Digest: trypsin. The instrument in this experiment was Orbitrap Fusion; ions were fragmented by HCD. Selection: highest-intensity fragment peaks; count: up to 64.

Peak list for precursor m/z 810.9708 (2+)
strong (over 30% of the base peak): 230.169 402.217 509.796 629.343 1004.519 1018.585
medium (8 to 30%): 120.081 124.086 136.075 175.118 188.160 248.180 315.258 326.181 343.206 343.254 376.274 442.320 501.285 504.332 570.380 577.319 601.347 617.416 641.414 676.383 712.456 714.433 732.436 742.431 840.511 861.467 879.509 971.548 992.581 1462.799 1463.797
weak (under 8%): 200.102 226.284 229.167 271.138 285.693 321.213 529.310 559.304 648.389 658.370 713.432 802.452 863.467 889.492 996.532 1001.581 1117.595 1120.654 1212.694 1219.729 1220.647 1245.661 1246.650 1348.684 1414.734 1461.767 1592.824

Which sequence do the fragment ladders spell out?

The precursor's neutral mass is 1619.927 Da, given m/z 810.9708 and charge 2+.

Beginning at water plus a proton (19.018), read the y ions from the C-terminus:
y1 376.274: +357.256 = K(+229.16)
y2 504.332: +128.058 = Q
y3 617.416: +113.084 = L/I
y4 732.436: +115.020 = D
y5 879.509: +147.073 = F
y7 1120.654: +241.145 = tentatively L/I + Q, order unknown
y8 1219.729: +99.075 = V
Remaining mass between the last y ion and MH+: 401.21 = tentatively D + G, after taking off the terminal +229.16, order unknown

Here is the b series, read from the N-terminus and starting from a proton (1.007):
b2 402.217: +401.210 = tentatively D + G, after taking off the terminal +229.16, order unknown
b3 501.285: +99.068 = V
b4 629.343: +128.058 = Q
b5 742.431: +113.088 = L/I
b6 889.492: +147.061 = F
b7 1004.519: +115.027 = D
b8 1117.595: +113.076 = L/I
b9 1245.661: +128.066 = Q
Interval from the last b ion to the full peptide (MH+ less H2O): 357.26 = K(+229.16)

These steps get as far as <401.210>VQLFDLQK[TMT6plex], leaving the gaps open. L is written for L/I.

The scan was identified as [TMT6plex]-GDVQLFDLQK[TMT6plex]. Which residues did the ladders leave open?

401.210: [TMT6plex]-GD, 401.211 by calculation
Total: 1619.929 Da calculated, 1619.927 Da from the precursor.

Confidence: 0.99
Interpreted peaks: 120.081 is imm. F, 230.169 is cleaved tag, 376.274 is y1, 402.217 is b2, 501.285 is b3, 504.332 is y2, 601.347 is a4, 617.416 is y3, 629.343 is b4, 714.433 is y4-H2O, 732.436 is y4, 742.431 is b5, 802.452 is precursor-NH3(2+), 879.509 is y5, 889.492 is b6, 1004.519 is b7, 1117.595 is b8, 1120.654 is y7, 1219.729 is y8, 1245.661 is b9